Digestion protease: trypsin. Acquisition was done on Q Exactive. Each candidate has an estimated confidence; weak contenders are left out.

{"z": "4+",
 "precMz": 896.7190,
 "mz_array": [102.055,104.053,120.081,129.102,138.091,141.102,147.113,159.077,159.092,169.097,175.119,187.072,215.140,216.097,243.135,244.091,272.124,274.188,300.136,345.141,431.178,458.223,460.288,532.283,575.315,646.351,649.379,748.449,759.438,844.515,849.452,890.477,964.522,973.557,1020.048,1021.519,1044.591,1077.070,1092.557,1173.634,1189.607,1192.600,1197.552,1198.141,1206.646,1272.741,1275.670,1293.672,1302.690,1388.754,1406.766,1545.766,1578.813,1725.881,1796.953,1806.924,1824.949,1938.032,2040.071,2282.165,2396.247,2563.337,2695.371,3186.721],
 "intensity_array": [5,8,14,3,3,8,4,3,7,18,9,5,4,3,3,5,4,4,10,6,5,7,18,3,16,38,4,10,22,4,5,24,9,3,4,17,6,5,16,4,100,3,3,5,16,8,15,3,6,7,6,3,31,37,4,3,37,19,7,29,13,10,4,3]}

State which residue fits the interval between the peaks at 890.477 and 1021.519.
A residue mass of 131.040, that of methionine (M), matches the observed gap of 131.042.

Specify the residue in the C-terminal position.
It is arginine (R).

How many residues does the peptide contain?
Length: 33 residues.

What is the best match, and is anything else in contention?
IREHLVTDEISIGDFVLTGGELPAMMIADSVVR
Posterior probability: 99%

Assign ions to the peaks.
175.12 y1 | 274.19 y2 | 460.29 y4 | 575.32 y5 | 646.35 y6 | 759.44 y7 | 890.48 y8 | 1021.52 y9 | 1092.56 y10 | 1189.61 y11 | 1302.69 y12 | 1545.77 y15 | 649.38 b5 | 748.45 b6 | 964.52 b8 | 1206.65 b10 | 1293.67 b11 | 1406.77 b12 | 1578.81 b14 | 1725.88 b15 | 1824.95 b16 | 1938.03 b17 | 1020.05 b18^2+ | 1077.07 b20^2+ | 2282.17 b21 | 2563.34 b24 | 1275.67 b11-18 | 1388.75 b12-18 | 1806.92 b16-18 | 1796.95 a16 | 141.10 int. PA-28 | 159.08 int. TG | 169.10 int. PA | 187.07 int. GE | 215.14 int. LT | 216.10 int. TGG | 243.14 int. EI | 244.09 int. GGE | 300.14 int. PAM | 345.14 int. TGGE | 431.18 int. PAMM | 102.06 Imm-E | 104.05 Imm-M | 120.08 Imm-F

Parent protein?
tRNA (guanine-N(1)-)-methyltransferase (trmD, O31741), residues 122 to 154.